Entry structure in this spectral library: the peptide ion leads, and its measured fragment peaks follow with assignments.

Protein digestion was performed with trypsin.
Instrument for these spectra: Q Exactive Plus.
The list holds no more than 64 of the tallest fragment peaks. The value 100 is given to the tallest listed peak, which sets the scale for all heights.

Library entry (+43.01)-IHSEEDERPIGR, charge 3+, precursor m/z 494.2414
129.102 8 <a(1)>
136.061 2
158.092 2 <y(1)-NH3>
166.061 7
175.119 6 <y(1)>
189.086 1 <int SE-CO>
207.087 2 <int HS-H2O>
217.082 2 <int SE>
221.641 4 <y(4)^2+>
223.156 2
225.099 3 <int HS>
232.140 2 <y(2)>
234.124 5
235.082 1
249.134 2
251.150 11
252.109 7
269.125 2
277.129 2
294.156 7 <b(2)>
299.692 14 <y(5)^2+>
322.187 18
347.182 1
355.209 6 <y(6)-H2O^2+>
363.741 1
364.214 100 <y(6)^2+>
364.759 2
421.729 2 <y(7)^2+>
436.207 10
442.213 33 <y(11)^3+>
442.277 16 <y(4)>
473.905 4
479.907 6
486.251 4 <y(8)^2+>
488.903 1
550.769 7 <y(9)^2+>
580.204 3
585.281 2 <y(10)-H2O^2+>
594.190 2
594.285 66 <y(10)^2+>
598.211 16
599.201 2
599.288 3
621.297 2
622.302 4
653.812 1
662.811 11 <y(11)^2+>
666.313 1
711.295 2
735.380 7
736.393 1
737.267 1
754.299 2 <b(6)>
848.424 1
849.428 11
860.403 2
How sure: 90%

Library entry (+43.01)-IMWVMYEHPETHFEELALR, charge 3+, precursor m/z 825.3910
120.080 12 <F immonium>
129.102 90 <a(1)>
134.993 37
136.075 17 <Y immonium>
157.097 48 <b(1)>
159.092 69 <W immonium>
175.120 20 <y(1)>
193.035 13
195.050 11
199.181 9
210.025 100
212.041 11
227.103 8 <int PE>
228.134 10
239.115 9 <int TH>
265.961 11
267.110 15 <int EH>
288.138 29 <b(2)>
290.134 11 <int MW-CO>
305.994 8
318.126 9 <int MW>
443.011 10
474.219 12 <b(3)>
558.300 9 <y(9)^2+>
561.208 8
573.287 11 <b(4)>
601.376 11 <y(5)>
604.836 11
654.342 8
671.340 26 <y(11)^2+>
731.866 11
739.870 12 <y(12)^2+>
848.442 10
886.424 12
905.440 11
951.443 44 <y(15)^2+>
998.484 10
1000.984 31 <y(16)^2+>
1094.017 27 <y(17)^2+>
1160.044 11
1341.679 80 <y(11)>
1342.664 58
How sure: 85%